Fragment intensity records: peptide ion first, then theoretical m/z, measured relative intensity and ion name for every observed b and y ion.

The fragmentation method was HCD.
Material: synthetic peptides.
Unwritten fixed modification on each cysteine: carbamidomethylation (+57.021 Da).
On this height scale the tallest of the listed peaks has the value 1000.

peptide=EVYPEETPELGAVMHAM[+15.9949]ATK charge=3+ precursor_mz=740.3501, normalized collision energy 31
147.113 : 177 = y1 / 229.118 : 1000 = b2 / 248.160 : 93 = y2 / 319.198 : 75 = y3 / 337.668 : 71 = y6^2
392.182 : 94 = b3 / 403.188 : 73 = y7^2 / 452.723 : 48 = y8^2 / 466.233 : 124 = y4 / 488.241 : 40 = y9^2
516.752 : 92 = y10^2 / 537.270 : 204 = y5 / 573.294 : 125 = y11^2 / 637.815 : 39 = y12^2 / 674.329 : 281 = y6
686.342 : 719 = y13^2 / 736.865 : 287 = y14^2 / 801.387 : 152 = y15^2 / 805.370 : 397 = y7 / 841.890 : 24 = b15^2
865.908 : 116 = y16^2 / 904.438 : 173 = y8 / 914.434 : 591 = y17^2 / 975.475 : 85 = y9 / 995.966 : 104 = y18^2
1032.496 : 368 = y10 / 1145.581 : 133 = y11 / 1274.623 : 36 = y12 / 1371.676 : 411 = y13 / 1472.724 : 50 = y14
1601.766 : 19 = y15

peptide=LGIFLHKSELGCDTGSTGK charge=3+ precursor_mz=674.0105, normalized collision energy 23
147.113 : 132 = y1 / 171.113 : 115 = b2 / 204.134 : 110 = y2 / 284.197 : 181 = b3 / 413.174 : 132 = y8^2
431.265 : 156 = b4 / 513.293 : 138 = b9^2 / 544.349 : 73 = b5 / 550.283 : 204 = y6 / 569.835 : 479 = b10^2
598.345 : 106 = b11^2 / 665.310 : 875 = y7 / 670.312 : 414 = y13^2 / 678.361 : 192 = b12^2 / 681.408 : 74 = b6
735.874 : 301 = b13^2 / 738.841 : 940 = y14^2 / 786.398 : 74 = b14^2 / 795.383 : 658 = y15^2 / 814.909 : 95 = b15^2
825.341 : 149 = y8 / 858.425 : 153 = b16^2 / 868.917 : 1000 = y16^2 / 882.362 : 374 = y9 / 908.949 : 109 = b17^2
925.459 : 203 = y17^2 / 937.459 : 143 = b18^2 / 953.970 : 226 = y18^2 / 995.446 : 109 = y10 / 1211.521 : 79 = y12

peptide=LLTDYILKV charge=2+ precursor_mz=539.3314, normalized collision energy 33
118.086 : 51 = y1 / 227.175 : 484 = b2 / 246.181 : 527 = y2 / 328.223 : 74 = b3 / 359.265 : 346 = y3
426.247 : 20 = y7^2 / 443.250 : 53 = b4 / 472.349 : 95 = y4 / 480.792 : 24 = b8^2 / 606.313 : 338 = b5
635.413 : 183 = y5 / 719.397 : 86 = b6 / 750.440 : 127 = y6 / 851.487 : 1000 = y7 / 964.571 : 247 = y8

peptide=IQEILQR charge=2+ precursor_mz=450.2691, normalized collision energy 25
175.119 : 62 = y1 / 242.150 : 325 = b2 / 265.176 : 8 = y4^2 / 303.178 : 69 = y2 / 329.698 : 2 = y5^2
371.193 : 98 = b3 / 393.727 : 89 = y6^2 / 416.262 : 154 = y3 / 484.277 : 23 = b4 / 529.346 : 187 = y4
597.361 : 4 = b5 / 658.388 : 1000 = y5 / 725.419 : 2 = b6 / 786.447 : 230 = y6

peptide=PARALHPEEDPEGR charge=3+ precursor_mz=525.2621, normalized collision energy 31
175.119 : 26 = y1 / 229.622 : 7 = y4^2 / 232.140 : 179 = y2 / 323.693 : 152 = b6^2 / 325.198 : 27 = b3
372.219 : 28 = b7^2 / 396.235 : 17 = b4 / 436.741 : 124 = b8^2 / 458.236 : 699 = y4 / 464.704 : 750 = y8^2
501.262 : 63 = b9^2 / 509.319 : 99 = b5 / 533.233 : 13 = y9^2 / 558.775 : 319 = b10^2 / 573.263 : 95 = y5
607.302 : 8 = b11^2 / 625.294 : 7 = y11^2 / 646.378 : 1000 = b6 / 671.823 : 60 = b12^2 / 702.305 : 261 = y6
738.863 : 22 = y13^2 / 831.348 : 195 = y7 / 928.401 : 185 = y8 / 1116.543 : 8 = b10

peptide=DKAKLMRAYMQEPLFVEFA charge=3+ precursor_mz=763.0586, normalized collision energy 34
237.123 : 991 = y2 / 244.129 : 126 = b2 / 315.166 : 116 = b3 / 366.166 : 50 = y3 / 443.261 : 51 = b4
604.818 : 45 = b10^2 / 668.847 : 134 = b11^2 / 733.368 : 782 = b12^2 / 781.895 : 412 = b13^2 / 838.437 : 1000 = b14^2
843.487 : 55 = b7 / 911.971 : 736 = b15^2 / 951.482 : 105 = y8 / 961.505 : 254 = b16^2 / 1026.026 : 251 = b17^2
1465.729 : 57 = b12

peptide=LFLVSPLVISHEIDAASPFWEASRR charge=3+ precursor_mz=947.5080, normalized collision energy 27
175.119 : 121 = y1 / 261.160 : 468 = b2 / 374.244 : 433 = b3 / 473.312 : 83 = b4 / 560.344 : 44 = b5
639.323 : 50 = y11^2 / 929.945 : 144 = y16^2 / 986.487 : 178 = y17^2 / 1092.563 : 115 = y19^2 / 1141.090 : 1000 = y20^2
1184.606 : 985 = y21^2 / 1234.140 : 482 = y22^2 / 1277.639 : 75 = y11 / 1290.682 : 257 = y23^2

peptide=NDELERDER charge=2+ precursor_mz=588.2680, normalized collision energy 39
175.119 : 399 = y1 / 230.077 : 149 = b2 / 288.148 : 77 = y4^2 / 304.162 : 1000 = y2 / 359.120 : 85 = b3
409.212 : 46 = y6^2 / 473.733 : 255 = y7^2 / 872.374 : 449 = b7

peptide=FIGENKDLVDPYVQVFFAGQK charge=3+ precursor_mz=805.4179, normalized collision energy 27
147.113 : 112 = y1 / 261.160 : 200 = b2 / 332.193 : 189 = y3 / 403.230 : 156 = y4 / 447.224 : 60 = b4
512.285 : 53 = y9^2 / 550.298 : 211 = y5 / 561.267 : 48 = b5 / 566.288 : 117 = b10^2 / 614.814 : 171 = b11^2
642.343 : 469 = y11^2 / 696.346 : 106 = b12^2 / 697.367 : 702 = y6 / 699.856 : 63 = y12^2 / 745.880 : 94 = b13^2
796.435 : 520 = y7 / 804.389 : 85 = b7 / 805.932 : 1000 = y14^2 / 917.473 : 105 = b8 / 924.494 : 693 = y8
927.493 : 59 = y16^2 / 1016.541 : 246 = b9 / 1023.562 : 281 = y9 / 1077.547 : 59 = y19^2 / 1131.568 : 526 = b10
1186.625 : 68 = y10 / 1283.678 : 220 = y11 / 1391.684 : 97 = b12 / 1490.753 : 54 = b13

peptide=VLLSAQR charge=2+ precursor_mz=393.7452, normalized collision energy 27
175.119 : 34 = y1 / 213.160 : 258 = b2 / 231.127 : 1 = y4^2 / 287.669 : 18 = y5^2 / 303.178 : 14 = y2
326.244 : 11 = b3 / 344.211 : 4 = y6^2 / 374.215 : 57 = y3 / 413.276 : 1 = b4 / 461.247 : 388 = y4
574.331 : 1000 = y5 / 687.415 : 159 = y6

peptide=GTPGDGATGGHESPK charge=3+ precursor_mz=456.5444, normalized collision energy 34
147.113 : 444 = y1 / 159.076 : 518 = b2 / 244.166 : 752 = y2 / 331.198 : 334 = y3 / 406.698 : 586 = y8^2
442.217 : 270 = y9^2 / 460.240 : 202 = y4 / 470.728 : 238 = y10^2 / 528.241 : 251 = y11^2 / 556.752 : 602 = y12^2
605.278 : 728 = y13^2 / 654.321 : 210 = y6 / 711.342 : 1000 = y7 / 812.390 : 552 = y8 / 940.448 : 172 = y10